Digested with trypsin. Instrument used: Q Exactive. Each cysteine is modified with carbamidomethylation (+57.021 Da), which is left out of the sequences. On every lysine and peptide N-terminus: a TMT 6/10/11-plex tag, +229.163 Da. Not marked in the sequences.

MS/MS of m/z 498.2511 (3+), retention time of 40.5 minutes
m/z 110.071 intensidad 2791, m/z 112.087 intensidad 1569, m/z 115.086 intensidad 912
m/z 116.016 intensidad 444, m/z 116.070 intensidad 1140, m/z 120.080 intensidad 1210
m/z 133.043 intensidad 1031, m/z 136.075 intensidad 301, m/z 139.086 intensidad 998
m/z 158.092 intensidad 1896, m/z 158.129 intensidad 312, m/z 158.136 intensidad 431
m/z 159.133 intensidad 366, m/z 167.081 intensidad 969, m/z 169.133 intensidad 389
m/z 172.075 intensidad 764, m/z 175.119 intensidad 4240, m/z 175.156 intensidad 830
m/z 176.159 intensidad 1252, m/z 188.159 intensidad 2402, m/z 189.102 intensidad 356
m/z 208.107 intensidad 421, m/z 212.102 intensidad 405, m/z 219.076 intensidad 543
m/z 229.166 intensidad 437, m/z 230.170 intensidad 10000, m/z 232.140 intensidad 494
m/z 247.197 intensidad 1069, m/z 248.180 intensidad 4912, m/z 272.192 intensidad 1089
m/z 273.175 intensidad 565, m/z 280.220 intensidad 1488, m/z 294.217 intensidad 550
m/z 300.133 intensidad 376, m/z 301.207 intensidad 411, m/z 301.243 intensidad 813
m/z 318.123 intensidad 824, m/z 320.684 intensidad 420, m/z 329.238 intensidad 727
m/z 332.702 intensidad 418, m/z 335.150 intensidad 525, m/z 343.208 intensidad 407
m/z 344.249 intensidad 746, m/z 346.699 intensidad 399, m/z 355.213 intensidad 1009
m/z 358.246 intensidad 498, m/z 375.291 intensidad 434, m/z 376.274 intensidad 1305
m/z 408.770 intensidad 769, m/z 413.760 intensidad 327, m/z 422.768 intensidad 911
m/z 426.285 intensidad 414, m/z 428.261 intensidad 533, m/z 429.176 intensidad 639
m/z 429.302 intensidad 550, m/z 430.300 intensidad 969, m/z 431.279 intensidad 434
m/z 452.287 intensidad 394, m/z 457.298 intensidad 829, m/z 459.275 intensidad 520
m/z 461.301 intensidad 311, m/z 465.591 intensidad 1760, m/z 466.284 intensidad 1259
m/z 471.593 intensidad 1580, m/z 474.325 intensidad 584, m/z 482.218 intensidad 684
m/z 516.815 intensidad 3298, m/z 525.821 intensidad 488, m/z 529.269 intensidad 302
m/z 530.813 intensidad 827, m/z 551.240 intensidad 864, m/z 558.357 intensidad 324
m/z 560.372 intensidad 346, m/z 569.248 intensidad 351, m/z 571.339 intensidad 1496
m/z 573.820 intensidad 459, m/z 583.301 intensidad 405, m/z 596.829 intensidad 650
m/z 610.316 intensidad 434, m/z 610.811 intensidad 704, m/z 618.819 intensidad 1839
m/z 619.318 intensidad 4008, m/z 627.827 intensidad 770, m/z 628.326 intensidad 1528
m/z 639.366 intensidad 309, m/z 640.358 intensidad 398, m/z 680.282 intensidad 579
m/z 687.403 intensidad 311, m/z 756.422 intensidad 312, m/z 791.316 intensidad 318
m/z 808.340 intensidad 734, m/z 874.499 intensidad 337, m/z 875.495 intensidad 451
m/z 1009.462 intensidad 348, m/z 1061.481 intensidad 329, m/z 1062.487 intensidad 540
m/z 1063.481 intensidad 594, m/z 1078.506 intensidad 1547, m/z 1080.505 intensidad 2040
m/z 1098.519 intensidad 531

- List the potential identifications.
  KQES[+79.9663]FCR, probability 99%

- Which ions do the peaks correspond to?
  m/z 112.087: imm R-NH3
m/z 120.080: imm F
m/z 133.043: imm C(cam)
m/z 158.092: y1-NH3
m/z 175.119: y1
m/z 230.170: cleaved tag
m/z 294.217: b1²⁺
m/z 318.123: y2-NH3
m/z 335.150: y2
m/z 358.246: b2²⁺
m/z 413.760: b3-H2O²⁺
m/z 422.768: b3²⁺
m/z 465.591: prec-H3PO4³⁺
m/z 482.218: y3
m/z 530.813: b5-H3PO4²⁺
m/z 551.240: y4-H3PO4
m/z 680.282: y5-H3PO4
m/z 808.340: y6-H3PO4

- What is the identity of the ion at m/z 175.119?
  The ion observed at m/z 175.119 is y1. It represents the last residue (R), charge 1+.

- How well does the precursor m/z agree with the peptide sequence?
  The expected m/z is 498.2510, making the error +0.3 ppm.

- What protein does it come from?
  GRIP1-associated protein 1 (GRIPAP1, Q4V328), residues 238 to 244.

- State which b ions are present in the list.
  b1, b2 and b3.